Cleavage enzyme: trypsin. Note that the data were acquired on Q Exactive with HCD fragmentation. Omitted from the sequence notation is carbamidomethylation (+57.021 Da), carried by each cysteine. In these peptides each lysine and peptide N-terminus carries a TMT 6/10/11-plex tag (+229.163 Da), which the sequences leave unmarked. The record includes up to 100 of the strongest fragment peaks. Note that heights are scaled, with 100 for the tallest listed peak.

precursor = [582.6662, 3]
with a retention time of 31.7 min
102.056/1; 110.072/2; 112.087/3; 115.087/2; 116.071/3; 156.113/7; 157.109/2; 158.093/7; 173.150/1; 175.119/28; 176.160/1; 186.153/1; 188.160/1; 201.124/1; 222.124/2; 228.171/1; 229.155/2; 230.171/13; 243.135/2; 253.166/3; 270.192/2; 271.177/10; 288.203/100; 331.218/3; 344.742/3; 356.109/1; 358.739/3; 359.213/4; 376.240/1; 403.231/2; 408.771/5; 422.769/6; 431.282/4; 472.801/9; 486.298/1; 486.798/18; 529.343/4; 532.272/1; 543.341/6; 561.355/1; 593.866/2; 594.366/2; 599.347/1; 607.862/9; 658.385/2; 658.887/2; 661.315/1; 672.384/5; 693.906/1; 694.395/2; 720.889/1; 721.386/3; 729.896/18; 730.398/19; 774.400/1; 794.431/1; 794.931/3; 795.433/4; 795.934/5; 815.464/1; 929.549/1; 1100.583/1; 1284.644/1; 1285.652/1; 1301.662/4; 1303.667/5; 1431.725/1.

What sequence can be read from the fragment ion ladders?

The neutral mass calculated from the precursor m/z 582.6662 and charge 3+ is 1744.977 Da.

The y ladder begins at 19.018 (water plus a proton) and is read from the C-terminus:
y1 175.119: +156.101 = R
y2 288.203: +113.084 = L/I
y3 403.231: +115.028 = D
y4 532.272: +129.041 = E
y5 661.315: +129.043 = E
y6 774.400: +113.085 = L/I
Subtract the last y ion from the whole peptide (MH+): 971.58 = a gap of unknown composition

These singly charged ions give only part of the sequence: (971.58 Da)LEEDLR. L is written for L/I.

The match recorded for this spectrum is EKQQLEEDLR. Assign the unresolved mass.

- [TMT6plex]-EK[TMT6plex]QQ: calculated 971.581, observed 971.58
Its calculated mass is 1744.973 Da, and the precursor gives 1744.977.

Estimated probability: 0.99
Interpreted peaks: Imm-E (102.056), Imm-R-NH3 (112.087), y1-H2O (157.109), y1-NH3 (158.093), y1 (175.119), tag ion (230.171), internal-LE (243.135), y2-H2O (270.192), y2-NH3 (271.177), y2 (288.203), a1 (331.218), b2^2 (358.739), b1 (359.213), y3 (403.231), b3^2 (422.769), b4^2 (486.798), y4 (532.272), b5^2 (543.341), b6-NH3^2 (599.347), b6^2 (607.862), y5 (661.315), b7^2 (672.384), y9^2 (694.395), b8-H2O^2 (720.889), b8-NH3^2 (721.386), b8^2 (729.896), b8^2 isotope (730.398), y6 (774.400)